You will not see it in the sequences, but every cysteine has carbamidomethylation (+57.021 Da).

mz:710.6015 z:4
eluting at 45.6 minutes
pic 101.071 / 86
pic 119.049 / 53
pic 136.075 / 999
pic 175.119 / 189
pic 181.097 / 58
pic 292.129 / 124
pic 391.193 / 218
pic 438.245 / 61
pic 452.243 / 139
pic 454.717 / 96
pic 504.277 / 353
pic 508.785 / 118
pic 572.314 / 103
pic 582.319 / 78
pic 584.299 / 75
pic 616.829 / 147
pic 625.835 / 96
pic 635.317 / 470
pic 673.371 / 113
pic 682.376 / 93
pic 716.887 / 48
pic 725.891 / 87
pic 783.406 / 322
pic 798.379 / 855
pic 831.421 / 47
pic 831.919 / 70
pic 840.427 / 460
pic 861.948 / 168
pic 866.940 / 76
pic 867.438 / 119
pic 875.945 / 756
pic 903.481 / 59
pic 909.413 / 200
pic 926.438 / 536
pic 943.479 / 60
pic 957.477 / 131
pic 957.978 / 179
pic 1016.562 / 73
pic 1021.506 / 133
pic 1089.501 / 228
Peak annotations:
m/z 175.119: y1
m/z 391.193: y3
m/z 504.277: y4
m/z 635.317: y5
m/z 798.379: y6
m/z 926.438: y7
m/z 1089.501: y8
m/z 572.314: b5
m/z 903.481: b8
m/z 452.243: b8++
m/z 1016.562: b9
m/z 508.785: b9++
m/z 582.319: b10++
m/z 625.835: b11++
m/z 682.376: b12++
m/z 725.891: b13++
m/z 783.406: b14++
m/z 840.427: b15++
m/z 875.945: b16++
m/z 584.299: b16+++
m/z 957.477: b17++
m/z 1021.506: b18++
m/z 909.413: y7-NH3
m/z 454.717: y7-H2O++
m/z 616.829: b11-H2O++
m/z 673.371: b12-H2O++
m/z 716.887: b13-H2O++
m/z 831.421: b15-H2O++
m/z 831.919: b15-NH3++
m/z 866.940: b16-H2O++
m/z 867.438: b16-NH3++
m/z 292.129: int. YQ
m/z 101.071: immonium Q
m/z 136.075: immonium Y
m/z 957.978: b17++ isotope
Best match: KRSEAPPHIFSISDNAYQYMLTDR
Probability correct: 99%
Lower-ranked matches: none in contention
Elemental formula: C125H191N35O39S
Calculated monoisotopic mass: 2838.3759 Da
Precursor mass error: +0.3 ppm
Measured neutral mass: 2838.377 Da

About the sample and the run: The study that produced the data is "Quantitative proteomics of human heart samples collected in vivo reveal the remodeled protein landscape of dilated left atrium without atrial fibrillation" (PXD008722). The specimen is from Homo sapiens. Recorded for this sample: material: right atrium biopsy; clinical group: mitral valve regurgitation; fraction: 5. Enzyme: trypsin. Measured on Q Exactive (HCD).